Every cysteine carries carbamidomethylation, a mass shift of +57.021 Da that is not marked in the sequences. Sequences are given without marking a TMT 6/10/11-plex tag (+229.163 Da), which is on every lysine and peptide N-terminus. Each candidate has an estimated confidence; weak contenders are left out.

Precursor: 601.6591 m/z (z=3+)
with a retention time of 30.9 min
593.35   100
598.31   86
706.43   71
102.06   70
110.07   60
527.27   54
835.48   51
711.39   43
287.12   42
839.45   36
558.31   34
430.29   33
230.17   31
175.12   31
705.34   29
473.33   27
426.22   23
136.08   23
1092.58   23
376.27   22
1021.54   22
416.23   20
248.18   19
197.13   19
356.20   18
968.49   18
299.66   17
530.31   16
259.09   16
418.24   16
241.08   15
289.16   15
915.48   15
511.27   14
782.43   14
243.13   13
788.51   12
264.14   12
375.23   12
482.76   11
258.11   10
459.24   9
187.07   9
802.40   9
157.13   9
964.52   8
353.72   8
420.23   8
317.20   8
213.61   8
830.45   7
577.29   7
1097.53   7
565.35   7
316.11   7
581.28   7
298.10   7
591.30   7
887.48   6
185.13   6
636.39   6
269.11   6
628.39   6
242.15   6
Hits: {"SLYLEEGALATHNR": "almost certain"}
Chemical formula: C76[13C]4H128N21[15N]O25; Calculated monoisotopic mass: 1801.9526 Da; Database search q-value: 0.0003; From protein: 3-methyl-2-oxobutanoate dehydrogenase subunit VorB (vorB, A0A6P1ZL90); Protein positions: 221-234; Species: Oceanidesulfovibrio marinus; Measured neutral mass: 1801.955 Da; Order taken from the database: none
Ions assigned: 102.06 imm(E), 110.07 imm(H), 136.08 imm(Y), 157.13 int AL-CO, 175.12 y1, 185.13 int AL, 187.07 int EG, 213.61 y3 2+, 230.17 intact tag, 241.08 int EE-H2O, 242.15 int GAL, 243.13 int LE, 258.11 int EGA, 259.09 int EE, 264.14 y4 2+, 289.16 y2, 298.10 int EEG-H2O, 299.66 y5 2+, 316.11 int EEG, 317.20 b1, 356.20 y6 2+, 420.23 y8 2+, 426.22 y3, 430.29 b2, 527.27 y4, 565.35 a3, 581.28 y5-NH3, 593.35 b3, 598.31 y5, 706.43 b4, 711.39 y6, 782.43 y7, 835.48 b5, 839.45 y8, 964.52 b6, 968.49 y9, 1021.54 b7, 1092.58 b8, 1097.53 y10

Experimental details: Species sampled: Oceanidesulfovibrio marinus. Conditions of this sample: run type: fraction series; strain: CS1; material: cells. The peptides come from proteins digested with trypsin. For these measurements the instrument was Q Exactive Plus and fragmentation was done by HCD.